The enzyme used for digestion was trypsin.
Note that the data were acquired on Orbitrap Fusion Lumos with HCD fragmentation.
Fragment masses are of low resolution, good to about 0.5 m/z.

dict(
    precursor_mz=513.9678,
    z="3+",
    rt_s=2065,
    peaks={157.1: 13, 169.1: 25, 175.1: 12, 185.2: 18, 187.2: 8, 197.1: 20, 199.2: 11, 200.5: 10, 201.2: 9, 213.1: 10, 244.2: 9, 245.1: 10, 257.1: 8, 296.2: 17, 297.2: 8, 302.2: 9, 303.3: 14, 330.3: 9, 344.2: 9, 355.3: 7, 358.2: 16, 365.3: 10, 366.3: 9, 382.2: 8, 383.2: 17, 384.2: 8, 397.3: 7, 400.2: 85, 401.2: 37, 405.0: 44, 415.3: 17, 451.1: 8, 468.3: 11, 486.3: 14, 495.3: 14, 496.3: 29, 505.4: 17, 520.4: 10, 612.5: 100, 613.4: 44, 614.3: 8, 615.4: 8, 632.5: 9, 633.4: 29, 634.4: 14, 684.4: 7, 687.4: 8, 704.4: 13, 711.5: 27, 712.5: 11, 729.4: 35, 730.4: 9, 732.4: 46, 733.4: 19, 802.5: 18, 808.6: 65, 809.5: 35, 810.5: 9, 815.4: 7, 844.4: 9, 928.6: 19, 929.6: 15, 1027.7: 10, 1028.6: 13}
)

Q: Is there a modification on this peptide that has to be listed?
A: No modification to report.

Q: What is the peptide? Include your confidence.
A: FKDEIVPVVIPQR
Estimated confidence: 99%

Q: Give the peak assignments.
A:
- 612.5: y5
- 400.2: y3
- 808.6: y7
- 732.4: b6
- 613.4: y5+i
- 405.0: y7(2+)
- 809.5: y7+i
- 633.4: b5
- 496.3: y4-NH3
- 711.5: y6
- 733.4: b6+i
- 928.6: b8
- 383.2: y3-NH3
- 505.4: b9-H2O(2+)
- 415.3: b7(2+)
- 495.3: y4-H2O
- 303.3: y2
- 634.4: b5+i
- 175.1: y1
- 712.5: y6+i
- 1027.7: b9
- 520.4: b4
- 257.1: y4(2+)
- 187.2: b3-H2O(2+)

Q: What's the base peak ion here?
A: The identity of the m/z 612.5 peak is y5: the last 5 residues (VIPQR), charge 1+.

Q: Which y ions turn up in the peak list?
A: y1, y2, y3, y4, y5, y6 and y7.